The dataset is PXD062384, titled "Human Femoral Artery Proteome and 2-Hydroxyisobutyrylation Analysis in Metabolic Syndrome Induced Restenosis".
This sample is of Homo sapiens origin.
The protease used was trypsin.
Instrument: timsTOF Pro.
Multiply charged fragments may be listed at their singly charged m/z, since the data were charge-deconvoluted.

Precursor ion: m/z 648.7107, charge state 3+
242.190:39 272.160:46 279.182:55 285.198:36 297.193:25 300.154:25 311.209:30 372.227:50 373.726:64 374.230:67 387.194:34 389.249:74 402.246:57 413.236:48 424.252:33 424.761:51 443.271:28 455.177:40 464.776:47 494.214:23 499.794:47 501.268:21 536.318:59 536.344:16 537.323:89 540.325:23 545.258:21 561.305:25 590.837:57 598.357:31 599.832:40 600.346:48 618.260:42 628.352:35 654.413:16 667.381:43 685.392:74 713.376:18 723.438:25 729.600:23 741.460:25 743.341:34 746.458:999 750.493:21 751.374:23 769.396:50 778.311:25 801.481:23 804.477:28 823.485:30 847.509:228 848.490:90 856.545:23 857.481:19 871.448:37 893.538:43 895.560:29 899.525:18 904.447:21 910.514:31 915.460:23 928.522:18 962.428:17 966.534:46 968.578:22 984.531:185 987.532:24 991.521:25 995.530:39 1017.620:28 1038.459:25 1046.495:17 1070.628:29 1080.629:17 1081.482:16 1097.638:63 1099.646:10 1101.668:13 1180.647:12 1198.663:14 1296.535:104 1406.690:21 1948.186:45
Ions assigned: [(389.249, "y3+ +LTR"), (536.318, "y4+ +F"), (746.458, "y6+ +PL"), (373.726, "y6++"), (847.509, "y7+ +T"), (424.252, "y7++"), (1017.620, "y9+ +GI"), (300.154, "b3+ +EAV"), (413.236, "b4+ +L"), (654.413, "b6+ +KL"), (741.460, "b7+ +S"), (984.531, "b10+ +DAG"), (1097.638, "b11+ +I"), (1198.663, "b12+ +T"), (599.832, "b12++"), (372.227, "y3-NH3+"), (1070.628, "y10-H2O+"), (899.525, "y17-NH3++"), (723.438, "b7-H2O+"), (966.534, "b10-H2O+"), (1180.647, "b12-H2O+"), (590.837, "b12-H2O++"), (272.160, "a3+")]
First choice: EAVLKLSDAGITPLFLTR (very strong, 99%)
Calculated mass: 1943.1092 Da
Error: +0.6 ppm
Explained intensity: 52%
Cleavages seen: 10 of 17
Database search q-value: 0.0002
Species: Homo sapiens
Precursor neutral mass: 1943.110 Da